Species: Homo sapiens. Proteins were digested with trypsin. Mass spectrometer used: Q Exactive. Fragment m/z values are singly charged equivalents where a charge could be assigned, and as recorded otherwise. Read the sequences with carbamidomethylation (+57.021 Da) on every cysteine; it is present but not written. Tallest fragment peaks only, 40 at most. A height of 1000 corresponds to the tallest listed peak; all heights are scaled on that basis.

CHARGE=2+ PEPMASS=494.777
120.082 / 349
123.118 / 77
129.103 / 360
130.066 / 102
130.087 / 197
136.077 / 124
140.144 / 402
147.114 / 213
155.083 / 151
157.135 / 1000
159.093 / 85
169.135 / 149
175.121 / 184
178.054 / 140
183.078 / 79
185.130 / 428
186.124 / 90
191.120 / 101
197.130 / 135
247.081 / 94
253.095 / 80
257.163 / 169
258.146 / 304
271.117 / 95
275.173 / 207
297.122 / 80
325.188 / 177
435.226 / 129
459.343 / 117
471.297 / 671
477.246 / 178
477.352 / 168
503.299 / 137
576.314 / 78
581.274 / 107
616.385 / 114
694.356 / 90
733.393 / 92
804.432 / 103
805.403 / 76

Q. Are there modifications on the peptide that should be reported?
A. No, none to report.

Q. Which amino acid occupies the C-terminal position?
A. It is lysine (K).

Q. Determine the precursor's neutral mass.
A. 987.539 Da = 2 × (m/z − 1.00728).

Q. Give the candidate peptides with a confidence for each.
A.
#1 ALAFDPVQK [99%]

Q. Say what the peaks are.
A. 120.08 -> Imm-F | 129.10 -> y1-18 | 130.09 -> y1-17 | 147.11 -> y1 | 157.14 -> a2 | 169.14 -> internal-PV-28 | 185.13 -> b2 | 197.13 -> internal-PV | 257.16 -> y2-18 | 258.15 -> y2-17 | 275.17 -> y2 | 325.19 -> internal-PVQ | 471.30 -> y4 | 733.39 -> y6 | 804.43 -> y7

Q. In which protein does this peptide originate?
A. Syntaxin-binding protein 5 (STXBP5, Q5T5C0), residues 62 to 70; the same sequence is also encoded elsewhere (other genes: 1).

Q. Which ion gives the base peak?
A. What appears at m/z 157.135 is a2, namely the first 2 residues (AL), charge 1+, minus CO.

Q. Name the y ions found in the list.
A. y1, y2, y4, y6 and y7.